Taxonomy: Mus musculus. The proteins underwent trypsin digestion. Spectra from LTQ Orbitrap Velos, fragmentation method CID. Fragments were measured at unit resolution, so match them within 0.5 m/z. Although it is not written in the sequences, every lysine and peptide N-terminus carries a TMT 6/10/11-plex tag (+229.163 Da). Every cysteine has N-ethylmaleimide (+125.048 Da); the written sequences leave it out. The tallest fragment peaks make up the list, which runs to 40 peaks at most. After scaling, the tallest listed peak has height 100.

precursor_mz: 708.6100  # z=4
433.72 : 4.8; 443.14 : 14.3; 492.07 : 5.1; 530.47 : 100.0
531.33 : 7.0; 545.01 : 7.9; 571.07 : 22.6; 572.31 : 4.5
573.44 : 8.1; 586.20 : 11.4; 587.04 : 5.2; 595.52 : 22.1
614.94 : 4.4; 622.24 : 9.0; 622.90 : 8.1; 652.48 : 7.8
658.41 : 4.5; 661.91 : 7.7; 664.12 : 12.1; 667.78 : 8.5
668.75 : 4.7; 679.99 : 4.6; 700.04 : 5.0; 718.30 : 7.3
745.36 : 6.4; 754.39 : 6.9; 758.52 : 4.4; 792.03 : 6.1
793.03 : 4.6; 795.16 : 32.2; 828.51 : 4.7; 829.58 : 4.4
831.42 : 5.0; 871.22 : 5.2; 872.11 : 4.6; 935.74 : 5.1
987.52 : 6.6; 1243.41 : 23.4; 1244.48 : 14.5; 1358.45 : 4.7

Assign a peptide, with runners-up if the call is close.
1) GKEAPFTHFDPSCLFPACR (99%)

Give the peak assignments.
m/z 530.47: b10^3+ or y7^2+
m/z 545.01: b6^2+
m/z 571.07: y4
m/z 595.52: b7^2+
m/z 622.24: y9^2+
m/z 664.12: b8^2+
m/z 667.78: b13^3+
m/z 679.99: y10^2+
m/z 718.30: y5
m/z 745.36: a3
m/z 795.16: b10^2+
m/z 831.42: y6
m/z 1243.41: y9
m/z 1244.48: y9 isotope
m/z 1358.45: y10

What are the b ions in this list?
b6, b7, b8, b10 and b13.

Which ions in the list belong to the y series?
y4, y5, y6, y9 and y10.

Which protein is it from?
Carbonic anhydrase 3 (Ca3, P16015), residues 170 to 188.

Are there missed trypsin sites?
After K2; 1 in total.